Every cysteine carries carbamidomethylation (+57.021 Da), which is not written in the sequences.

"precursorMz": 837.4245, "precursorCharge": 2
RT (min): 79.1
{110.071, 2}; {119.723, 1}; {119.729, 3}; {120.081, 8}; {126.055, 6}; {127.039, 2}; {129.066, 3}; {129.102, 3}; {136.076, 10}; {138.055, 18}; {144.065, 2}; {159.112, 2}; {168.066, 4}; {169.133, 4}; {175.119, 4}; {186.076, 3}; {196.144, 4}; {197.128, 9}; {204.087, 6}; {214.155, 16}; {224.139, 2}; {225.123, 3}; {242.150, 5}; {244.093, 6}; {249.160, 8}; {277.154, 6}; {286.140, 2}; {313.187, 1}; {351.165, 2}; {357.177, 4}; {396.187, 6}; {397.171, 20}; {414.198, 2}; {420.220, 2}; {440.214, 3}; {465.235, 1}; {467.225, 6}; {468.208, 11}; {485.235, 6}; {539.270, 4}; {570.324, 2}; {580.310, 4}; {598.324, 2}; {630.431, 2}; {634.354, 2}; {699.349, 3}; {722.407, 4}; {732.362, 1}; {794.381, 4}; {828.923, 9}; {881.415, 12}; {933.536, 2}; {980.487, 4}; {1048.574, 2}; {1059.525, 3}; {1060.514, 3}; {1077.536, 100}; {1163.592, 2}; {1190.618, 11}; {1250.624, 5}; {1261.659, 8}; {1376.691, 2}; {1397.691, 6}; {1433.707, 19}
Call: YLFSDDSSELTIRK [highly likely, 90%]
Modifications: none
Chemical formula: C74H116N18O26
Calculated monoisotopic mass: 1672.8308 Da
Precursor error: +2.2 ppm
Matched intensity: 13%
Cleavages seen: 5 of 13
Species: Bos taurus
Order not shown by the fragments: Y1-L2, S7-E9, L10-K14
Peaks accounted for:
630.431	y5
933.536	y8
1163.592	y10
1250.624	y11
1397.691	y12
699.349	y12²⁺
277.154	b2
129.102	y1-H2O
249.160	a2
120.081	imm(F)
136.076	imm(Y)

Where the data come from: Species: Bos taurus. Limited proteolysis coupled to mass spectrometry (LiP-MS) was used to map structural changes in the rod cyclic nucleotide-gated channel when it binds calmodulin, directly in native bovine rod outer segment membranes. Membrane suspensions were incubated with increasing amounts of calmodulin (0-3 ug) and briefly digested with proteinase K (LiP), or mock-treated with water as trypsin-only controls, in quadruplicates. The sample: material: rod outer segment membranes. The sample was digested using trypsin. The measurements used Orbitrap Exploris 480 as the mass spectrometer and HCD for fragmentation.